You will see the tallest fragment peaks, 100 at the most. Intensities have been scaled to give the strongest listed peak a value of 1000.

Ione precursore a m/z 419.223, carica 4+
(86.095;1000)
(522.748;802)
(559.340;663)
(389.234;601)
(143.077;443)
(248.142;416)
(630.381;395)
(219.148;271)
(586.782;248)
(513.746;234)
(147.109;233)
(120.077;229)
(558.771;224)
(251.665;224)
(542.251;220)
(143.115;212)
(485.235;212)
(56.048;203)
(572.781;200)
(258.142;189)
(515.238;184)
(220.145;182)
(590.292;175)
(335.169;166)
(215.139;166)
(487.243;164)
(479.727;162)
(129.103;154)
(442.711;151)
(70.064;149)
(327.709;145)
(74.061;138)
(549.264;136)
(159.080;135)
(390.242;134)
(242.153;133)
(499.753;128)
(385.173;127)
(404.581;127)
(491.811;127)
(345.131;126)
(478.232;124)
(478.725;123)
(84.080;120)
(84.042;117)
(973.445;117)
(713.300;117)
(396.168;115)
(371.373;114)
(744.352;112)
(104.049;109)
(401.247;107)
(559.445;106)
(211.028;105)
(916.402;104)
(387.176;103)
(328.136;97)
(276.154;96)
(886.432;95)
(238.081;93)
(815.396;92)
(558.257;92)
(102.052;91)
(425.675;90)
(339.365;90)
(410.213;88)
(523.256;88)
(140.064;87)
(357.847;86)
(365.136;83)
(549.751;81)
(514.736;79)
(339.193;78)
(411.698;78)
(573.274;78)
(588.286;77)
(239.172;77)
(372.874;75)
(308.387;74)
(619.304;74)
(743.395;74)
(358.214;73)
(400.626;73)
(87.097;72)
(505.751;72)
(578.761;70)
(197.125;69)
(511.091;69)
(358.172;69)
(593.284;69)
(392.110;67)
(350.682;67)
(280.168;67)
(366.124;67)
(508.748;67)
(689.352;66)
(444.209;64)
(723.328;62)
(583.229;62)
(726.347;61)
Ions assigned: 74.061: y1^2+, 276.154: y2, 389.234: y3, 251.665: y4^2+, 559.340: y5, 630.381: y6, 258.142: b2, 744.352: b6, 815.396: b7, 973.445: b9, 522.748: b10^2+, 586.782: b12^2+, 129.103: y1-18, 726.347: b6-18, 442.711: b8-18^2+, 478.232: b9-18^2+, 478.725: b9-17^2+, 513.746: b10-18^2+, 549.264: b11-18^2+, 549.751: b11-17^2+, 358.172: int(NKD), 84.080: imm. K-17, 86.095: imm. L/I, 87.097: imm. L/I 13C
Best candidate: KEENKDASAAAGLLEK
Posterior probability: 99%
Molecular formula: C70H120N20O27
Bond coverage: 10 of 15
From protein: Ran-binding protein 1-b-like protein (L484_007590, W9RUR3)
Position in protein: 161-176
Precursor neutral mass: 1672.863 Da
Stretches of unproven order: K1-E2, E3-D6, S8-A9

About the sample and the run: Taxonomy: Morus alba. Experimental condition: material: suspension culture cells; extract: total protein, phenol extraction, tryptic digest; time: 72 h. The peptides come from proteins digested with trypsin. Fragmentation: CID; instrument: 6550 iFunnel Q-TOF LC/MS.